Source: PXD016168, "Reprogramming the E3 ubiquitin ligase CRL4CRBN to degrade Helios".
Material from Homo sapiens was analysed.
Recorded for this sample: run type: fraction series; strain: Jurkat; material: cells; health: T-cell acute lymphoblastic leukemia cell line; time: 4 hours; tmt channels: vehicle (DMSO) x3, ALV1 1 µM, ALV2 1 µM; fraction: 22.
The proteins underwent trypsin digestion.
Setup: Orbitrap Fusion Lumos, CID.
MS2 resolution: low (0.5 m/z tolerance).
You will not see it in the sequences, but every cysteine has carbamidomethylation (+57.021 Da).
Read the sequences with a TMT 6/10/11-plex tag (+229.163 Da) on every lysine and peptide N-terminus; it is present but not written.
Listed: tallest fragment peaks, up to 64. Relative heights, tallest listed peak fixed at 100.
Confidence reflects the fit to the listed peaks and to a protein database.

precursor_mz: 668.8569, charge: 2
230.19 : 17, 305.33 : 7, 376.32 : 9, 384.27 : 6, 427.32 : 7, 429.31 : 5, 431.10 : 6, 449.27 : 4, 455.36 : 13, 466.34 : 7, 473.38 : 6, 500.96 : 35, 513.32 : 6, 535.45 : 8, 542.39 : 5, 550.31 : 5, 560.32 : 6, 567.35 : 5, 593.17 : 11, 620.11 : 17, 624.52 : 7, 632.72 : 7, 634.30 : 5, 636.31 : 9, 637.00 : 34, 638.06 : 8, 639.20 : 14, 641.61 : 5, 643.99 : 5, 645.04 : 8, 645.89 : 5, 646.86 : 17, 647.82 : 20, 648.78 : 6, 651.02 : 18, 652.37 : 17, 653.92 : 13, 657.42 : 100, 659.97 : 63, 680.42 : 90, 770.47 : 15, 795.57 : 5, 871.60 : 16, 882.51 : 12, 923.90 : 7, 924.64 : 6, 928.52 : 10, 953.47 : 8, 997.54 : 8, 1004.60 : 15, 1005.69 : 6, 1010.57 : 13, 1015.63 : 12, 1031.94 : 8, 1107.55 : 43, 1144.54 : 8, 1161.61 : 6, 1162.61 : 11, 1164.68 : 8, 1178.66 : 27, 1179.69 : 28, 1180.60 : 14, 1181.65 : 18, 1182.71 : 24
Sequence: PGASDLTGSFR, 0.99
PTMs: only the fixed ones
Elemental formula: C55[13C]4H94N15[15N]O19
Theoretical neutral mass: 1335.6986 Da
Explained intensity: 43%
Bonds covered: 10 of 10
From protein: Dolichol-phosphate mannosyltransferase subunit 1 (DPM1, O60762)
Taxon: Homo sapiens
Residues the ladder does not order: none
Matched peaks: 466.34 y4, 567.35 y5, 680.42 y6, 795.57 y7, 882.51 y8, 953.47 y9, 1010.57 y10, 384.27 b2, 455.36 b3, 542.39 b4, 657.42 b5, 770.47 b6, 871.60 b7, 928.52 b8, 1015.63 b9, 1162.61 b10, 449.27 y4-NH3, 550.31 y5-NH3, 997.54 b9-H2O, 427.32 a3, 659.97 p-H2O^2